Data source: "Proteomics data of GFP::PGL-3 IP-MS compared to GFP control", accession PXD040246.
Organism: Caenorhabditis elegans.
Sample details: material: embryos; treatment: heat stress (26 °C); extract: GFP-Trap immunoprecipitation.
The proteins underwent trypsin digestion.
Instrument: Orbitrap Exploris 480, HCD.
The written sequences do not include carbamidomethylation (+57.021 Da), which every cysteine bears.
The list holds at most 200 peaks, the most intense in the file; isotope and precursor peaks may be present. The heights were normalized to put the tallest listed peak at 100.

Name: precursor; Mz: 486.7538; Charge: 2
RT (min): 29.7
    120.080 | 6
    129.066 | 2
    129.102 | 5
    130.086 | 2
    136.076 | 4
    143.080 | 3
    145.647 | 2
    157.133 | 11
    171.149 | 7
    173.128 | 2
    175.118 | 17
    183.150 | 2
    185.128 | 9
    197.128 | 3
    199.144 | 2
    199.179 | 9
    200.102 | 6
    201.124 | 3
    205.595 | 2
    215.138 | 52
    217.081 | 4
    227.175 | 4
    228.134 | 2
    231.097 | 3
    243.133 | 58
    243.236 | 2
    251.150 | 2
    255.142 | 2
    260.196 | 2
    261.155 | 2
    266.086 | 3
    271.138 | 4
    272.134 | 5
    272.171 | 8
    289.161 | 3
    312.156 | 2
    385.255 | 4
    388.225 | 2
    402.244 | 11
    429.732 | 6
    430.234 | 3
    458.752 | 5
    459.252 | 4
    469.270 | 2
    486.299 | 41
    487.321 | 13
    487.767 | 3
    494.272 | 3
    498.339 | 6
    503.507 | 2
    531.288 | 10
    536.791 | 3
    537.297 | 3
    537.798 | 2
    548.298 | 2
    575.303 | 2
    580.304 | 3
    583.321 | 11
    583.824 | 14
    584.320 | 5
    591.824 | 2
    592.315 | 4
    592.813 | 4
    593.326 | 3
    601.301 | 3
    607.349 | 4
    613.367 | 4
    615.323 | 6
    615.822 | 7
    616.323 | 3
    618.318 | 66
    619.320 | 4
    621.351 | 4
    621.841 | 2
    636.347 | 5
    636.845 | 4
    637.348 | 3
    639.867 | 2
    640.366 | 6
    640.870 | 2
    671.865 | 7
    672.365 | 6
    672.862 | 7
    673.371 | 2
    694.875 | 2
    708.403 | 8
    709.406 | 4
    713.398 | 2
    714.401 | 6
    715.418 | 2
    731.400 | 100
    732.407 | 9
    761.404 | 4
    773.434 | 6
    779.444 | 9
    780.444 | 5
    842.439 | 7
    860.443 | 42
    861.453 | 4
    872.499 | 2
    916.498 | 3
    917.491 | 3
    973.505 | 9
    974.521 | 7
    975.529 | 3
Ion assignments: 175.118 -> y1, 272.171 -> y2, 385.255 -> y3, 498.339 -> y4, 613.367 -> y5, 255.142 -> y2-NH3, 231.097 -> a2
Assignment: EETDLLPR
Probability: 90%
Mods: none | Formula: C41H69N11O16 | Matched intensity: 6% | Bond coverage: 5 of 7 | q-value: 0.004 | Protein's organism: Caenorhabditis elegans | Observed mass: 971.493 Da